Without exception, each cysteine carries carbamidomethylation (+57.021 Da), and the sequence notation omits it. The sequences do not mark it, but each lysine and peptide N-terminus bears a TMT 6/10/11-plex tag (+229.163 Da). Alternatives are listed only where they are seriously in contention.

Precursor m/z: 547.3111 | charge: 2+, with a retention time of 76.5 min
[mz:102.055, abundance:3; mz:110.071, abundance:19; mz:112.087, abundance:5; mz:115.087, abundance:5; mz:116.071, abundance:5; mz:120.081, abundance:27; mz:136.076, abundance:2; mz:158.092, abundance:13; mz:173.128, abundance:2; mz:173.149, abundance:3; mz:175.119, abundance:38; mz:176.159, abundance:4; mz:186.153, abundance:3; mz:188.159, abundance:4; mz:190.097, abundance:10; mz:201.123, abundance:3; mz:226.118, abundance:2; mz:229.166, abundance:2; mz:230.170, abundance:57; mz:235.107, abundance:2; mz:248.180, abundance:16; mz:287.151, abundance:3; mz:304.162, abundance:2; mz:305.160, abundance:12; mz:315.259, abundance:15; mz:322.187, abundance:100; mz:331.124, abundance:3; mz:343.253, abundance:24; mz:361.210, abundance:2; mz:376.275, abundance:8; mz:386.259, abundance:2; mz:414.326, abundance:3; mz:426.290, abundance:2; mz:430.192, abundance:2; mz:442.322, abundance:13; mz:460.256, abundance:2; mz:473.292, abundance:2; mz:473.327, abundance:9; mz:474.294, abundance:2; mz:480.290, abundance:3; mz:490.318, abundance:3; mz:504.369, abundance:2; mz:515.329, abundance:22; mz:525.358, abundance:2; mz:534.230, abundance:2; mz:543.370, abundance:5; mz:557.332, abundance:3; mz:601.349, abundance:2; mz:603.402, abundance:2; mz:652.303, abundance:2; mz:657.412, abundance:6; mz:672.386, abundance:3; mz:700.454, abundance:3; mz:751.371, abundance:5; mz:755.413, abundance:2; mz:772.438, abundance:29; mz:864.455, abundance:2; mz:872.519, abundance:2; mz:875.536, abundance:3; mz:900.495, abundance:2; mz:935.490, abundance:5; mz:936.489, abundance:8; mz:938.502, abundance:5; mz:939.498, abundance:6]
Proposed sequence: IVTNDFR
P(correct): 99%
Lower-ranked matches: none
Mods: only the fixed ones; Molecular formula: C46[13C]4H81N12[15N]O14; Precursor mass error: -4.9 ppm; Share of listed intensity explained: 66%; Protein's organism: Mus musculus; Neutral mass: 1092.608 Da
Assignments: y2 = 322.187, intact tag = 230.170, y1 = 175.119, b5 = 772.438, imm. F = 120.081, b1 = 343.253, a1 = 315.259, b2 = 442.322, y1-NH3 = 158.092, y2-NH3 = 305.160, b4 = 657.412, b3 = 543.370, y6 = 751.371, imm. R-NH3 = 112.087, internal TND = 331.124, internal VT = 201.123, a2 = 414.326, y5 = 652.303, b5-NH3 = 755.413, b3-H2O = 525.358, internal VT-CO = 173.128, internal VTND = 430.192, y4-NH3 = 534.230

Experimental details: Sample from Mus musculus. Recorded for this sample: material: primary lung fibroblasts; tmt channels: control, hypoosmotic, hyperosmotic, low temperature, high temperature (duplicates) mixed in one run. Protease: trypsin. How were the spectra acquired? On Q Exactive, using HCD.